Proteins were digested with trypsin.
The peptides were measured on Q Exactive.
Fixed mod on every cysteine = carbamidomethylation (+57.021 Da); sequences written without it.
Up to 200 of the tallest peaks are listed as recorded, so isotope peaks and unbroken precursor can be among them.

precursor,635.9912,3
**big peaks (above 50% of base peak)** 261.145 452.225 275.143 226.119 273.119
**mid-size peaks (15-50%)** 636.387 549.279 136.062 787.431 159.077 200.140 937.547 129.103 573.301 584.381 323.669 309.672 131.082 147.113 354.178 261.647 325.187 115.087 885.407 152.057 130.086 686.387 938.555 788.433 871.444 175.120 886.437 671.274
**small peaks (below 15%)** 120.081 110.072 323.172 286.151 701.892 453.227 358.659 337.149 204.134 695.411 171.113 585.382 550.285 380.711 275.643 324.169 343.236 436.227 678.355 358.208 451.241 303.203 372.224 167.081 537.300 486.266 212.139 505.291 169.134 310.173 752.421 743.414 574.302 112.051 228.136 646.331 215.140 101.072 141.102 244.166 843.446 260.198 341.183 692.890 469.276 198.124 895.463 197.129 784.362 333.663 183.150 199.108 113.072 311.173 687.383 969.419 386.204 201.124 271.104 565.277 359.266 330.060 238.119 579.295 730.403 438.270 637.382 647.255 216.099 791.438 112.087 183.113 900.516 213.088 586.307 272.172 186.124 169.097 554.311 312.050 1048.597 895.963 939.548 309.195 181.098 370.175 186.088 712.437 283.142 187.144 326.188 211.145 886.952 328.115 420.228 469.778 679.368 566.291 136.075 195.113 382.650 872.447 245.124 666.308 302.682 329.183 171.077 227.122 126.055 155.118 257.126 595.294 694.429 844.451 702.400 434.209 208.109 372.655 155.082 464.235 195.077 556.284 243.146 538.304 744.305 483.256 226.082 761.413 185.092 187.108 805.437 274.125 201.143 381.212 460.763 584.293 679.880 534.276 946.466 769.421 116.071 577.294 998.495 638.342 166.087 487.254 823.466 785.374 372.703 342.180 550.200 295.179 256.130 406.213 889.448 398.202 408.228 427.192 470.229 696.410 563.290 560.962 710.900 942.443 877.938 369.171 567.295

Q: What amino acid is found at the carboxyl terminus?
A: Lysine (K)

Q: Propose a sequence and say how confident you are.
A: REPS(+79.97)PPPQPQQPQVIK
Confidence: high, 99%

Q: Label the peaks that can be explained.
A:
mz,ion
101.072,immonium Q
112.087,immonium R-NH3
129.103,y1-H2O
130.086,y1-NH3
147.113,y1
244.166,y4 2+
260.198,y2
275.143,b5-H3PO4 2+
275.643,b5-H3PO4 2+ iso1
286.151,b2
323.172,int. PPQ
323.669,b6-H3PO4 2+
324.169,b6-H3PO4 2+ iso1
325.187,int. PQV
326.188,int. PQV iso1
354.178,int. QPQ
359.266,y3
372.655,b6 2+
420.228,int. PPPQ
436.227,b8-H3PO4 2+
438.270,int. PQVI
452.225,b4-H3PO4
453.227,b4-H3PO4 iso1
460.763,y8-NH3 2+
469.276,y8 2+
469.778,y8 2+ iso1
549.279,b5-H3PO4
550.200,b4
550.285,b5-H3PO4 iso1
584.381,y5
585.382,y5 iso1
646.331,b6-H3PO4
647.255,b5
678.355,int. PQQPQV
695.411,y6-NH3
696.410,y6-NH3 iso1
712.437,y6
744.305,b6
823.466,y7-NH3
871.444,b8-H3PO4
872.447,b8-H3PO4 iso1
937.547,y8
938.555,y8 iso1
969.419,b8

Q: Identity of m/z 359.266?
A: The ion y3 accounts for m/z 359.266: the last 3 residues (VIK), charge 1+.

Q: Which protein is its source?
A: DUF8035 domain-containing protein (NCU00627, Q7SI25), residues 188 to 203.